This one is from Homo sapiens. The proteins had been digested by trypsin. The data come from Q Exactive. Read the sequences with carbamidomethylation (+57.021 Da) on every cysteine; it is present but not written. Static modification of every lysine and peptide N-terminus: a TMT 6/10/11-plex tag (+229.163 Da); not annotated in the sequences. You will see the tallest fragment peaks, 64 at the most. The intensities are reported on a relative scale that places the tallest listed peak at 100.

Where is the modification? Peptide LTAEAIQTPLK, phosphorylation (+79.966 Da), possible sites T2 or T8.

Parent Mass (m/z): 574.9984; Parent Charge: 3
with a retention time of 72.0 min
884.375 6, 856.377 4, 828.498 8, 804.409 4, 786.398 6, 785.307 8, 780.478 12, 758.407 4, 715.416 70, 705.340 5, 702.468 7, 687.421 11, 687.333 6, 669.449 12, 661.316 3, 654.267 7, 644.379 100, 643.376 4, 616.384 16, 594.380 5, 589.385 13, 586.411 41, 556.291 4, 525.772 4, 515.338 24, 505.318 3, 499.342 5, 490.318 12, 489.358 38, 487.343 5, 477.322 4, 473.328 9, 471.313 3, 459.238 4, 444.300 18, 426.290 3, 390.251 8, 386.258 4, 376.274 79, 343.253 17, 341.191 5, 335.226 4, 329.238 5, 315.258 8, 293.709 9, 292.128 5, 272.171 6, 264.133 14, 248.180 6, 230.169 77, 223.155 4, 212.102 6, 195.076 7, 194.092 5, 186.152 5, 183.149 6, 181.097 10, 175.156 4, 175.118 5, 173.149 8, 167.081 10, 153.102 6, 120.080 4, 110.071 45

A fit to b3 at 515.338, b4 at 644.379 and b5 at 715.416 is obtained with T8 and not with T2. The location is T8: LTAEAIQT[Phospho]PLK.

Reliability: 99%
Annotation:
y1 +K 376.274
y2 +L 489.358
y3 +P 586.411
y3++ 293.709
b1 +L 343.253
b2 +T 444.300
b3 +A 515.338
b4 +E 644.379
b5 +A 715.416
b6 +I 828.498
y4-H3PO4 669.449
y4-H3PO4++ 335.226
b2-H2O 426.290
a1 315.258
a3 487.343
a4 616.384
a5 687.421
tag ion 230.169